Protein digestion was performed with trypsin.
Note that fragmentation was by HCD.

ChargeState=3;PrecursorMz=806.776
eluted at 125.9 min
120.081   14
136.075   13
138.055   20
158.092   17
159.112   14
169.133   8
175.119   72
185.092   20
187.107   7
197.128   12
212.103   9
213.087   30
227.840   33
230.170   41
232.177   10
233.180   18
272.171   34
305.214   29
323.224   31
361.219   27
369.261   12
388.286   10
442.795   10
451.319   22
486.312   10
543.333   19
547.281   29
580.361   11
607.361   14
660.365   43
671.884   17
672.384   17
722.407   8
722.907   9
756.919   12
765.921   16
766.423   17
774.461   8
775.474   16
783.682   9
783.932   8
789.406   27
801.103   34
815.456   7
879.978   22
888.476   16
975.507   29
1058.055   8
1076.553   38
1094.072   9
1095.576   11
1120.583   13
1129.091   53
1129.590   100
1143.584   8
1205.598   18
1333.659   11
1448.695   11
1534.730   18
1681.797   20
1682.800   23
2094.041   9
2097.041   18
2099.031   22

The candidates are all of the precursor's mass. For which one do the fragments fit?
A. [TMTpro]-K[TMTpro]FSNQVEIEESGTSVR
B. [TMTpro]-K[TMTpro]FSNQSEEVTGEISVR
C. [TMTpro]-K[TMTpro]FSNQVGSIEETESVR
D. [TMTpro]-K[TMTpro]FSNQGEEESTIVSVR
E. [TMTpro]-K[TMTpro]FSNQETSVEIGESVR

E; [TMTpro]-K[TMTpro]FSNQETSVEIGESVR. Looking at matched b and y ions, we get 11 for A, 13 for B, 11 for C, 11 for D and 22 for E.

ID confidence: secure
Peak labels: F immonium at 120.081, y1-17 at 158.092, SV-28 internal at 159.112, y1 at 175.119, SV internal at 187.107, tag ion at 305.214, y3 at 361.219, b1(2+) at 369.261, b2(2+) at 442.795, b3(2+) at 486.312, b4(2+) at 543.333, y5 at 547.281, b5(2+) at 607.361, y6 at 660.365, b6(2+) at 671.884, b6(2+) M+1 at 672.384, b7(2+) at 722.407, b7(2+) M+1 at 722.907, b8-18(2+) at 756.919, b8(2+) at 765.921, b8(2+) M+1 at 766.423, y7 at 789.406, prec-17(3+) at 801.103, b9(2+) at 815.456, b10(2+) at 879.978, y8 at 888.476, y9 at 975.507, y10 at 1076.553, y11 at 1205.598, y12 at 1333.659, y14 at 1534.730, y15 at 1681.797, y15 M+1 at 1682.800